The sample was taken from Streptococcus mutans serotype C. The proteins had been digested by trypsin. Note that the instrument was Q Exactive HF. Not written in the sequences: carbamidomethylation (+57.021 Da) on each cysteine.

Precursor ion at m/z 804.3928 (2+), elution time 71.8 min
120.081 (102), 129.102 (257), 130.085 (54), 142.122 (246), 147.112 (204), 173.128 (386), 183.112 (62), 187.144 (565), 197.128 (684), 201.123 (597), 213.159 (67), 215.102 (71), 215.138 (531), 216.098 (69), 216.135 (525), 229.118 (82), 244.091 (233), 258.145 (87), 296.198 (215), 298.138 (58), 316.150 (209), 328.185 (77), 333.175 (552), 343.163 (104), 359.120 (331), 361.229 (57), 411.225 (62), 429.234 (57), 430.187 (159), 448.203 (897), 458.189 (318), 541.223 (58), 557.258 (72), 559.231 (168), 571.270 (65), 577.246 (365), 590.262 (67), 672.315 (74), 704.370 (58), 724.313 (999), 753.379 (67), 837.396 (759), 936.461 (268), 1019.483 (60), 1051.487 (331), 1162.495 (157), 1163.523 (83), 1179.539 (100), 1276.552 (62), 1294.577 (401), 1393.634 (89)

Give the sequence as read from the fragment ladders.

With a charge of 2+, the precursor at m/z 804.3928 amounts to 1606.771 Da as a neutral molecule.

Stepping through the y ions from the C-terminus, beginning from water plus a proton (19.018):
y1 147.112: +128.094 = K
y(n) 333.175: +186.063 = possibly W, or A + D, or E + G (order not shown)
y(n) 448.203: +115.028 = a gap consistent with D
y(n) 577.246: +129.043 = E
y(n) 724.313: +147.067 = F
y(n) 837.396: +113.083 = L/I
y(n) 936.461: +99.065 = V
y(n) 1051.487: +115.026 = D
y(n) 1179.539: +128.052 = Q
y(n) 1294.577: +115.038 = D
y(n) 1393.634: +99.057 = V
From the last y ion to the intact peptide (MH+): 214.14 = possibly L/I + T (order not shown)

Reading from the N-terminal end, the b series starts at a proton (1.007):
b2 215.138: +214.131 = possibly L/I + T (order not shown)
b4 429.234: +214.096 = possibly D + V (order not shown)
b6 672.315: +243.081 = possibly D + Q, or E + N, or G + W (order not shown)

So far the sequence reads <gap 214.131>VDQDVLFE<gap 115.028><gap 186.063>K, with masses in place of the unread parts. Mass does not tell L from I, so L stands for either.

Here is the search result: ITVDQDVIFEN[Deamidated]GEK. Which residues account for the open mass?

Gap 214.131 -> IT (214.132)
Gap 115.028 -> N[Deamidated] (115.027)
Gap 186.063 -> GE (186.064)
Peptide mass: 1606.773 Da (calculated).

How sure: confident
Interpreted peaks:
- 147.112: y1
- 333.175: y3
- 448.203: y4
- 577.246: y5
- 724.313: y6
- 837.396: y7
- 936.461: y8
- 1051.487: y9
- 1179.539: y10
- 1294.577: y11
- 1393.634: y12
- 215.138: b2
- 429.234: b4
- 672.315: b6
- 129.102: y1-H2O
- 130.085: y1-NH3
- 258.145: y2-H2O
- 316.150: y3-NH3
- 430.187: y4-H2O
- 559.231: y5-H2O
- 1276.552: y11-H2O
- 197.128: b2-H2O
- 296.198: b3-H2O
- 411.225: b4-H2O
- 753.379: b7-H2O
- 187.144: a2
- 173.128: internal-TV-CO
- 183.112: internal-TV-H2O
- 201.123: internal-TV
- 213.159: internal-VI
- 215.102: internal-VD
- 216.098: internal-DQ-CO
- 244.091: internal-DQ
- 328.185: internal-DVI
- 359.120: internal-DQD
- 458.189: internal-VDQD
- 120.081: immonium F